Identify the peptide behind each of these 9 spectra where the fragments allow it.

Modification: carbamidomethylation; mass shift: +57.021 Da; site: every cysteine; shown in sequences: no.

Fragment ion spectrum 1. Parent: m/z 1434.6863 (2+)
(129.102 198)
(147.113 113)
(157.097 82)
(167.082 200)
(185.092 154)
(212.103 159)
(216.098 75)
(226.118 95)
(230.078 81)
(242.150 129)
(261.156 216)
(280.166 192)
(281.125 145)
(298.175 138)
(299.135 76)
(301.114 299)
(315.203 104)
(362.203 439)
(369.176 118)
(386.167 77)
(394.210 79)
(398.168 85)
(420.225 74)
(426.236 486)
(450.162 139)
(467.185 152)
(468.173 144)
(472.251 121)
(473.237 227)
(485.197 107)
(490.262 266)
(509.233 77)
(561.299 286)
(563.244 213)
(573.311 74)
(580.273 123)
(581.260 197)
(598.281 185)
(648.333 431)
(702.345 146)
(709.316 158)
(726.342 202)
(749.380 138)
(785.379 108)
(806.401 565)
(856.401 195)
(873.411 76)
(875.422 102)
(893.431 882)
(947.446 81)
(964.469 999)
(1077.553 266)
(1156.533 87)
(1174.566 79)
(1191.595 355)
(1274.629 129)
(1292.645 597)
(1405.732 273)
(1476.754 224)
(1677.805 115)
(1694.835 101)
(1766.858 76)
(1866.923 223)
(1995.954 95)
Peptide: ADNPSLQFETAW(+31.99)ALTNIASGTSAQTNK
Confidence: very likely
Marked peaks:
m/z 129.102: y1-H2O
m/z 147.113: y1
m/z 157.097: int(PS-CO)
m/z 167.082: int(PS-H2O)
m/z 185.092: int(PS)
m/z 212.103: int(NP)
m/z 216.098: int(TN)
m/z 230.078: int(DN)
m/z 242.150: int(LQ)
m/z 261.156: y2
m/z 280.166: int(PSL-H2O)
m/z 281.125: int(NPS-H2O)
m/z 298.175: int(PSL)
m/z 299.135: int(NPS)
m/z 301.114: b3
m/z 362.203: y3
m/z 398.168: b4
m/z 426.236: int(PSLQ)
m/z 467.185: b5-H2O
m/z 468.173: b5-NH3
m/z 472.251: y4-H2O
m/z 473.237: y4-NH3
m/z 485.197: b5
m/z 490.262: y4
m/z 561.299: y5
m/z 580.273: b6-H2O
m/z 581.260: b6-NH3
m/z 598.281: b6
m/z 648.333: y6
m/z 702.345: int(PSLQFE)
m/z 709.316: b7-NH3
m/z 726.342: b7
m/z 749.380: y7
m/z 806.401: y8
m/z 873.411: b8
m/z 875.422: y9-H2O
m/z 893.431: y9
m/z 947.446: y10-NH3
m/z 964.469: y10
m/z 1077.553: y11
m/z 1156.533: b11-H2O
m/z 1174.566: y12-NH3
m/z 1191.595: y12
m/z 1274.629: y13-H2O
m/z 1292.645: y13
m/z 1405.732: y14
m/z 1476.754: y15
m/z 1694.835: y16
m/z 1866.923: y18
m/z 1995.954: y19

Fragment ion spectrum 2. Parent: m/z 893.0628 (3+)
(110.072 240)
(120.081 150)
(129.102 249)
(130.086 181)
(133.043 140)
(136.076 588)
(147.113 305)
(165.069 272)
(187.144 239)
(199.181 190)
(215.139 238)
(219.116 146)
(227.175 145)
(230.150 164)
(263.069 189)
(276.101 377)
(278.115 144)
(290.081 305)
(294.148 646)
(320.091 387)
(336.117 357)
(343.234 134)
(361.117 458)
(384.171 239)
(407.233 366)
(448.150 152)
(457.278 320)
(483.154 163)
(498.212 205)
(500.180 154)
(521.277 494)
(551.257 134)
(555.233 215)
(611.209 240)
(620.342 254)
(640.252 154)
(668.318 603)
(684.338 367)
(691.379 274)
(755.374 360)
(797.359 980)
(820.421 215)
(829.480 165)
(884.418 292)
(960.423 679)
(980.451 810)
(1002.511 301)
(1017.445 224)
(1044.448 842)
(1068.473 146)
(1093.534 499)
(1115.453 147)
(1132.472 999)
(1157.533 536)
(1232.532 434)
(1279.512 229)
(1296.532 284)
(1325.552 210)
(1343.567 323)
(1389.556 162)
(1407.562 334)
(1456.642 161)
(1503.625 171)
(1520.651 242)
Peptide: M(+31.99)VHNGIEYGDMQLICEAYNLM(+15.99)K
Confidence: toss-up
Next best: MVHNGIEYGDM(+31.99)QLICEAYNLM(+15.99)K (long shot)
Marked peaks (top candidate):
m/z 110.072: immonium H
m/z 129.102: y1-H2O
m/z 130.086: y1-NH3
m/z 133.043: immonium C(cam)
m/z 136.076: immonium Y
m/z 147.113: y1
m/z 230.150: y2-CH4SO
m/z 294.148: y2
m/z 336.117: int(YGD)
m/z 343.234: y3-CH4SO
m/z 361.117: int(CEA)
m/z 407.233: y3
m/z 457.278: y4-CH4SO
m/z 521.277: y4
m/z 620.342: y5-CH4SO
m/z 640.252: b11 2+
m/z 684.338: y5
m/z 691.379: y6-CH4SO
m/z 755.374: y6
m/z 820.421: y7-CH4SO
m/z 884.418: y7
m/z 980.451: y8-CH4SO
m/z 1044.448: y8
m/z 1093.534: y9-CH4SO
m/z 1157.533: y9
m/z 1279.512: b11
m/z 1389.556: b12-H2O
m/z 1407.562: b12
m/z 1503.625: b13-NH3
m/z 1520.651: b13

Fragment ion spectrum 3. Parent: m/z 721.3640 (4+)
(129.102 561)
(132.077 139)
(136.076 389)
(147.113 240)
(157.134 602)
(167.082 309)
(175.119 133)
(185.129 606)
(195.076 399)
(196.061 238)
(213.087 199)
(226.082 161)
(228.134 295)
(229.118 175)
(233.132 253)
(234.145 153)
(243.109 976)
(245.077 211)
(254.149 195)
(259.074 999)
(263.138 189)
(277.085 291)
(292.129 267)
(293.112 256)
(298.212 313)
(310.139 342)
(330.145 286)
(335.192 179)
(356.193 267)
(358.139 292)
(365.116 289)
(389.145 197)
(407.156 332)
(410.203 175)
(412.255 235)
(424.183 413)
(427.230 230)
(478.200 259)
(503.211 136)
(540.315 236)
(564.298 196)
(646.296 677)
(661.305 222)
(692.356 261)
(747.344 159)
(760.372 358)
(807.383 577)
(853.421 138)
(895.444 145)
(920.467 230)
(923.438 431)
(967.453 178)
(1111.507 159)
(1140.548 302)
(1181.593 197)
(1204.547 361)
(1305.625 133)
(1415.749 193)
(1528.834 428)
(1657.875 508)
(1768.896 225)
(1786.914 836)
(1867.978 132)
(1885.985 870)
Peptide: ALSDHHVYLEGTLLKPNM(+15.99)VTPGQGCK selected as M+1
Confidence: very likely
Marked peaks:
m/z 129.102: y1-H2O
m/z 136.076: immonium Y
m/z 147.113: y1
m/z 157.134: a2
m/z 185.129: b2
m/z 243.109: int(GQG)
m/z 254.149: b3-H2O
m/z 646.296: y6
m/z 661.305: b6
m/z 747.344: y7
m/z 760.372: b7
m/z 895.444: a8
m/z 923.438: b8
m/z 1140.548: y11-CH4SO
m/z 1204.547: y11

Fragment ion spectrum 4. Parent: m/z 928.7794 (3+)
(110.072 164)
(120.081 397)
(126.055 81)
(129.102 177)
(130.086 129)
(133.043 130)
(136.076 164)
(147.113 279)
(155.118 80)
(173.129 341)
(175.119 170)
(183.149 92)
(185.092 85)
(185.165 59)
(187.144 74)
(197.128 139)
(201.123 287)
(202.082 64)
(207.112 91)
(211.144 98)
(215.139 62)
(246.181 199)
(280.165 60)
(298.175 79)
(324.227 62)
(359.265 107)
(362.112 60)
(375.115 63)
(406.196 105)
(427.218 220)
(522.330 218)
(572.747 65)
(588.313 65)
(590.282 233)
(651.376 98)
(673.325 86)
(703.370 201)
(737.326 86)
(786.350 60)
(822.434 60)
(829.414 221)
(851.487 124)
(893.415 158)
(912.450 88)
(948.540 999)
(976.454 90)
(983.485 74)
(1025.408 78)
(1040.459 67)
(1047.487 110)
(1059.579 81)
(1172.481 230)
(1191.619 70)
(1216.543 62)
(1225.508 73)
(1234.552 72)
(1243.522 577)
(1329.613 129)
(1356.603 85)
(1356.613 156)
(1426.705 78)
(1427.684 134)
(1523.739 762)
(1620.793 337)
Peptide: LSN(+0.98)GDTFLHM(+15.99)TLCSNQPSLEYIVK
Confidence: very likely
Marked peaks:
m/z 110.072: immonium H
m/z 120.081: immonium F
m/z 129.102: y1-H2O
m/z 130.086: y1-NH3
m/z 133.043: immonium C(cam)
m/z 136.076: immonium Y
m/z 147.113: y1
m/z 173.129: a2
m/z 201.123: b2
m/z 246.181: y2
m/z 280.165: int(PSL-H2O)
m/z 298.175: int(PSL)
m/z 359.265: y3
m/z 362.112: int(CSN)
m/z 375.115: int(SN(+0.98)GD)
m/z 406.196: int(LEY)
m/z 427.218: int(PSLE)
m/z 522.330: y4
m/z 590.282: int(PSLEY)
m/z 651.376: y5
m/z 703.370: int(PSLEYI)
m/z 851.487: y7
m/z 948.540: y8
m/z 1059.579: y9-NH3
m/z 1234.552: b11
m/z 1329.613: b12-H2O

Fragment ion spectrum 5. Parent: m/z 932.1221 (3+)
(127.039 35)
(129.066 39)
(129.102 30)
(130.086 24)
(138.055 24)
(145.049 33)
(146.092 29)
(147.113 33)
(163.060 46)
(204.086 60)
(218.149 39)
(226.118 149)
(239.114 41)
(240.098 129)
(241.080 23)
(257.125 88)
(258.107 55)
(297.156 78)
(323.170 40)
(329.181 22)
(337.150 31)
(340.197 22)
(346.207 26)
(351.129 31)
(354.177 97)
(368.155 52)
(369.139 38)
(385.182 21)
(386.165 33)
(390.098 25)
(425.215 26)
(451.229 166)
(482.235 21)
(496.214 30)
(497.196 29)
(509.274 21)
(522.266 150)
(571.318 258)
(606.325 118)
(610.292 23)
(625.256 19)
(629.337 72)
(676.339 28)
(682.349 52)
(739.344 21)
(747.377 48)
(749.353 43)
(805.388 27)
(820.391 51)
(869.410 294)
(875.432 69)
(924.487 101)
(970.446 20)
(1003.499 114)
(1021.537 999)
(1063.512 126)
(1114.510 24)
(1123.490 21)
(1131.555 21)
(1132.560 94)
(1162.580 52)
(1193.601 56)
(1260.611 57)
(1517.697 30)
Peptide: APQPQPQQQQQ(+0.98)QEQQPPQQPQQAK
Confidence: toss-up
Next best: APQPQPQQQQQQ(+0.98)EQQPPQQPQQAK (long shot); APQPQPQQQQQQEQ(+0.98)QPPQQPQQAK (long shot)
Marked peaks (top candidate):
m/z 129.102: y1-H2O
m/z 130.086: y1-NH3
m/z 147.113: y1
m/z 218.149: y2
m/z 226.118: int(PQ)
m/z 257.125: int(QQ)
m/z 258.107: int(QQ(+0.98))
m/z 297.156: b3
m/z 323.170: int(PQP)
m/z 329.181: y3-NH3
m/z 346.207: y3
m/z 354.177: int(QPQ)
m/z 385.182: int(QQQ)
m/z 386.165: int(QQQ(+0.98))
m/z 425.215: int(PQQA)
m/z 451.229: int(PQPQ)
m/z 482.235: int(QPQQ)
m/z 522.266: b5
m/z 571.318: y5
m/z 610.292: int(PQQQQ)
m/z 676.339: int(PQPQPQ)
m/z 682.349: y6-NH3
m/z 747.377: b7
m/z 875.432: b8
m/z 924.487: y8
m/z 1003.499: b9
m/z 1021.537: y9
m/z 1131.555: b10
m/z 1132.560: y10-NH3
m/z 1517.697: b13

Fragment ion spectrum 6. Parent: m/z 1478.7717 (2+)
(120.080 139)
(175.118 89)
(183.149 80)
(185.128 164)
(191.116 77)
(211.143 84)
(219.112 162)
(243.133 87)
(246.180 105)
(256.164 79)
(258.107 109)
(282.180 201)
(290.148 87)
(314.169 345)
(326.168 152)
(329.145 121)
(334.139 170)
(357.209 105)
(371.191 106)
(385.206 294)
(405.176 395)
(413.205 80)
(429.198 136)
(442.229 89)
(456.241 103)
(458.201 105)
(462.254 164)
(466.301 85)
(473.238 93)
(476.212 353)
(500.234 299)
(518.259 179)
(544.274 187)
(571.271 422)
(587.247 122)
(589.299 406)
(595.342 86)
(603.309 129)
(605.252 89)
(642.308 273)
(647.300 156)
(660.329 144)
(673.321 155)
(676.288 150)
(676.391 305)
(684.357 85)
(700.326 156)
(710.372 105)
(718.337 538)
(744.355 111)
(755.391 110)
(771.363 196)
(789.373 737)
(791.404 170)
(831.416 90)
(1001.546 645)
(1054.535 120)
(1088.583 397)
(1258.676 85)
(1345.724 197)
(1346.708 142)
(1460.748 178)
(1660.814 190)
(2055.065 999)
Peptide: AFADALEAIPLALAEN(+0.98)SGLSPIDTLSEVK
Confidence: near certain
Marked peaks:
m/z 120.080: immonium F
m/z 183.149: int(IP-CO)
m/z 185.128: int(AL)
m/z 191.116: a2
m/z 211.143: int(IP)
m/z 219.112: b2
m/z 243.133: int(LE)
m/z 246.180: y2
m/z 256.164: int(ALA)
m/z 258.107: int(ADA)
m/z 282.180: int(AIP)
m/z 290.148: b3
m/z 314.169: int(ALE)
m/z 326.168: int(PID)
m/z 334.139: int(FAD)
m/z 357.209: y3-H2O
m/z 371.191: int(ADAL)
m/z 385.206: int(ALEA)
m/z 405.176: b4
m/z 429.198: int(DALE)
m/z 458.201: b5-H2O
m/z 462.254: y4
m/z 466.301: int(PLALA)
m/z 476.212: b5
m/z 589.299: b6
m/z 595.342: int(PLALAE)
m/z 676.391: y6
m/z 700.326: b7-H2O
m/z 718.337: b7
m/z 771.363: b8-H2O
m/z 789.373: b8
m/z 791.404: y7
m/z 1001.546: y9
m/z 1088.583: y10
m/z 1258.676: y12
m/z 1345.724: y13
m/z 1460.748: y14
m/z 1660.814: y16
m/z 2055.065: y20

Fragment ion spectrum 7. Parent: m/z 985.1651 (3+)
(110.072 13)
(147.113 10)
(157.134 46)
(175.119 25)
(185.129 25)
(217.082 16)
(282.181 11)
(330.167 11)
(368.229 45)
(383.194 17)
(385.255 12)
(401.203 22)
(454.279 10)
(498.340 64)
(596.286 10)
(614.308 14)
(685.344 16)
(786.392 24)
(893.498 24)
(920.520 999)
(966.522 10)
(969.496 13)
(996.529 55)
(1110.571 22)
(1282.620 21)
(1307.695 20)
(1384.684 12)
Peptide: AISEIVNASHSVVM(+15.99)ITGDNPLTACHVAK selected as M+3
Confidence: very likely
Marked peaks:
m/z 110.072: immonium H
m/z 147.113: y1
m/z 157.134: a2
m/z 185.129: b2
m/z 330.167: int(ISE)
m/z 383.194: b4-H2O
m/z 401.203: b4
m/z 454.279: y4
m/z 614.308: y5
m/z 685.344: y6
m/z 786.392: y7
m/z 996.529: y9
m/z 1110.571: y10
m/z 1282.620: y12
m/z 1307.695: b13

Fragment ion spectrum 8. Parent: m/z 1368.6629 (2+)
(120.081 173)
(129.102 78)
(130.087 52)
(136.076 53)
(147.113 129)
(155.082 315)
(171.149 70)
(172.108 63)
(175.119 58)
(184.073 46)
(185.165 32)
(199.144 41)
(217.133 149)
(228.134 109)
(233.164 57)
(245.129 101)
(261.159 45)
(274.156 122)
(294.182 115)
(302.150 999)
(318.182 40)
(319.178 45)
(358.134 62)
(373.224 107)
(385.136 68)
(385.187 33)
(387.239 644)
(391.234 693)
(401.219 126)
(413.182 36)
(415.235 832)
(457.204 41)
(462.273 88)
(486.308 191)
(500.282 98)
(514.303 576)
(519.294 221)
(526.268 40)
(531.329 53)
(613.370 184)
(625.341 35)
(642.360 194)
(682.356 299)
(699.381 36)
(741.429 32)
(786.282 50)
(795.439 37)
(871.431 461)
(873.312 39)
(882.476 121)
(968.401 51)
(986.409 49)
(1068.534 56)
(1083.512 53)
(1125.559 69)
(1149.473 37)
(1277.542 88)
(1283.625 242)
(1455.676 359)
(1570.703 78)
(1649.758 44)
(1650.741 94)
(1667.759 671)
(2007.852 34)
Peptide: VVPGFIVQGGDPN(+0.98)GDGTGGESIYGAPFK
Confidence: very likely
Marked peaks:
m/z 120.081: immonium F
m/z 129.102: y1-H2O
m/z 130.087: y1-NH3
m/z 136.076: immonium Y
m/z 147.113: y1
m/z 171.149: a2
m/z 199.144: b2
m/z 294.182: y2
m/z 302.150: int(PGF)
m/z 318.182: int(GFI)
m/z 358.134: int(QGGD)
m/z 373.224: y3-H2O
m/z 385.136: int(GDPN(+0.98))
m/z 391.234: y3
m/z 401.219: int(VPGF)
m/z 415.235: int(PGFI)
m/z 462.273: y4
m/z 500.282: b5
m/z 514.303: int(PGFIV)
m/z 519.294: y5
m/z 613.370: b6
m/z 642.360: int(PGFIVQ)
m/z 682.356: y6
m/z 795.439: y7
m/z 882.476: y8
m/z 1068.534: y10
m/z 1125.559: y11
m/z 1283.625: y13
m/z 1455.676: y15
m/z 1570.703: y16
m/z 1649.758: y17-H2O
m/z 1650.741: y17-NH3
m/z 1667.759: y17
m/z 2007.852: y21-NH3

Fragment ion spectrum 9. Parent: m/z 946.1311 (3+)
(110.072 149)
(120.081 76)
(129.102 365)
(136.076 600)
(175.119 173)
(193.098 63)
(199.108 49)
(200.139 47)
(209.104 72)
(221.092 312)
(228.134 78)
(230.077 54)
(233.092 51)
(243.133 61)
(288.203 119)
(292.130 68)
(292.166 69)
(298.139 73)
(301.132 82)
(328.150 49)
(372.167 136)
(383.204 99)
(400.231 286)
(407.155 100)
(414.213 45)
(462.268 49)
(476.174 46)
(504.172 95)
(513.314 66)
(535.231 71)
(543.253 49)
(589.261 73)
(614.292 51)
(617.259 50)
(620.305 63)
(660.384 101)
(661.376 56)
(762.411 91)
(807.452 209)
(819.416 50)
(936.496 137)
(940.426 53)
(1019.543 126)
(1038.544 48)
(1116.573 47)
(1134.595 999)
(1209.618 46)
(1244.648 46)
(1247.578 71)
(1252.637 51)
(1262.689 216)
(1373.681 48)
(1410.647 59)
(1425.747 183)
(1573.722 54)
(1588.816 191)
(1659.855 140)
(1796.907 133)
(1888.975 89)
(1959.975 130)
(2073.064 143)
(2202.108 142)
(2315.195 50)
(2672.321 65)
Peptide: YGADNLEIYHAYYKPTEFFIPQR selected as M+1
Confidence: near certain
Marked peaks:
m/z 110.072: immonium H
m/z 120.081: immonium F
m/z 136.076: immonium Y
m/z 175.119: y1
m/z 193.098: a2
m/z 199.108: int(PT)
m/z 200.139: int(NL-CO)
m/z 209.104: int(HA)
m/z 221.092: b2
m/z 228.134: int(NL)
m/z 230.077: int(DN)
m/z 243.133: int(LE)
m/z 292.130: b3
m/z 292.166: int(YK)
m/z 301.132: int(YH)
m/z 328.150: int(PTE)
m/z 372.167: int(YHA)
m/z 383.204: y3-NH3
m/z 400.231: y3
m/z 407.155: b4
m/z 414.213: int(IYH)
m/z 504.172: b5-NH3
m/z 513.314: y4
m/z 535.231: int(YHAY)
m/z 543.253: int(EIYH)
m/z 617.259: b6-NH3
m/z 660.384: y5
m/z 807.452: y6
m/z 936.496: y7
m/z 1134.595: y9
m/z 1247.578: b11
m/z 1262.689: y10
m/z 1410.647: b12
m/z 1425.747: y11
m/z 1588.816: y12
m/z 1659.855: y13
m/z 1796.907: y14
m/z 1959.975: y15
m/z 2073.064: y16
m/z 2202.108: y17
m/z 2315.195: y18
m/z 2672.321: y22

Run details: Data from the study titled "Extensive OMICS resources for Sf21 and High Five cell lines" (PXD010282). The study's record names Spodoptera frugiperda and Trichoplusia ni. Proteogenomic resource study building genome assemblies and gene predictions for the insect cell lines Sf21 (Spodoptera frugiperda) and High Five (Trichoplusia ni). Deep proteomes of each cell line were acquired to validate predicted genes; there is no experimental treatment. The digest was prepared with trypsin. Note that fragments of known charge are reported as if singly charged.